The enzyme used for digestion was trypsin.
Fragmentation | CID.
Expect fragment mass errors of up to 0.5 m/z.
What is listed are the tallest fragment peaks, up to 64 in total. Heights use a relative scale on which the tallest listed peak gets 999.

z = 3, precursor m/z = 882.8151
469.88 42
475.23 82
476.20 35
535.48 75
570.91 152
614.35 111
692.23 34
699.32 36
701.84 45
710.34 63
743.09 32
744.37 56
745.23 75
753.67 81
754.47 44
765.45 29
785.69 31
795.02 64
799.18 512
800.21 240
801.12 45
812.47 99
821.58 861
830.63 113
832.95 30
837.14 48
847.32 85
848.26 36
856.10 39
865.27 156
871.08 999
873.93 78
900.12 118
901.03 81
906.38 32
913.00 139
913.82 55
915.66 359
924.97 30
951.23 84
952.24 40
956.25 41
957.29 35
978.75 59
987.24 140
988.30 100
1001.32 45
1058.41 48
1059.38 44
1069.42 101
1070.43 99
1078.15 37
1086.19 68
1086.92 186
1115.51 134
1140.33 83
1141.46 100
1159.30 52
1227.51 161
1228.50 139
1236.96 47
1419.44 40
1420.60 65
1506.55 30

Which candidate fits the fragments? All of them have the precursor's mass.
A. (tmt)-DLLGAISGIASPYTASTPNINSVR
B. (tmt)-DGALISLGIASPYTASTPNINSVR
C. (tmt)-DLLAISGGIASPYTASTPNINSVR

A.

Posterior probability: 0.99
Assignments:
475.23 y4
476.20 y4 iso1
614.35 b11++
699.32 b5
710.34 y13++
744.37 b13++
753.67 y14++
799.18 y7
800.21 y7 iso1
812.47 b6
821.58 b15-H2O++
830.63 b15++
900.12 y8
901.03 y8 iso1
915.66 b17-H2O++
956.25 b8
987.24 y9
988.30 y9 iso1
1058.41 y10
1069.42 b9
1140.33 b10
1141.46 y11-H2O
1159.30 y11
1227.51 b11
1228.50 b11 iso1
1419.44 y13
1506.55 y14